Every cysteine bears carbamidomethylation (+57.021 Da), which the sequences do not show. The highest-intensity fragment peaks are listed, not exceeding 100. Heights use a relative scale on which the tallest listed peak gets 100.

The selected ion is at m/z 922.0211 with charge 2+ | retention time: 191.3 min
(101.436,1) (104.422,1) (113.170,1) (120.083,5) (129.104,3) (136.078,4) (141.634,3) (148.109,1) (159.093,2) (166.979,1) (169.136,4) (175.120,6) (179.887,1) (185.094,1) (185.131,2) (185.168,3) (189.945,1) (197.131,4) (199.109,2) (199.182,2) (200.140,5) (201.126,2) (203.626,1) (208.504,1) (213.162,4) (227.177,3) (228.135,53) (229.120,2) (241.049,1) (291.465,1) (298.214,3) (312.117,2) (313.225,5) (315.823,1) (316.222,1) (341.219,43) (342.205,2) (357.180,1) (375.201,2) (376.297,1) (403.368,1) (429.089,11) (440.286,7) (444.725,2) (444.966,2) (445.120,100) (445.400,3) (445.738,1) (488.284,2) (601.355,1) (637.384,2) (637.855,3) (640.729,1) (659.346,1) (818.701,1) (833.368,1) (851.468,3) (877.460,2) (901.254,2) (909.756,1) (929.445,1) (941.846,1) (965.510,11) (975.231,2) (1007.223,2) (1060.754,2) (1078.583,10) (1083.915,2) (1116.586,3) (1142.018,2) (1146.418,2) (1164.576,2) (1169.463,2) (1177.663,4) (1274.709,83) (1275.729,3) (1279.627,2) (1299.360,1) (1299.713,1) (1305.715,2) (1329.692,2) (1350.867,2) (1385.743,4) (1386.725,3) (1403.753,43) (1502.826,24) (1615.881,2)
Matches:
* (carb)-ALLVEPVINSYLLAER (0.85)
* other (0.15)
Modified residues: carbamylation on the N-terminus | Elemental formula: C84H139N21O25 | Calculated mass: 1842.0251 Da | Bonds covered: 12 of 15 | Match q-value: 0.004 | Source protein: Protein-glutamine gamma-glutamyltransferase 2 (TGM2, P21980) | Taxon: Homo sapiens
Peak identities:
175.120 → y1
375.201 → y3
488.284 → y4
601.355 → y5
851.468 → y7
965.510 → y8
1078.583 → y9
1177.663 → y10
1274.709 → y11
637.855 → y11(2+)
1403.753 → y12
1502.826 → y13
1615.881 → y14
228.135 → b2
341.219 → b3
440.286 → b4
1385.743 → y12-18
1386.725 → y12-17
200.140 → a2
313.225 → a3
185.131 → LA internal
199.182 → LL-28 internal
213.162 → LV internal
227.177 → LL internal
229.120 → VE internal
298.214 → LLA internal
342.205 → LVE internal
136.078 → Imm-Y

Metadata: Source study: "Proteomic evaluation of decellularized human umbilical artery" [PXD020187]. The sample was sourced from Homo sapiens. Sample details: material: umbilical artery; treatment: native (not decellularized). Digestion: trypsin. The fragmentation method was HCD, and the measurements were made on LTQ.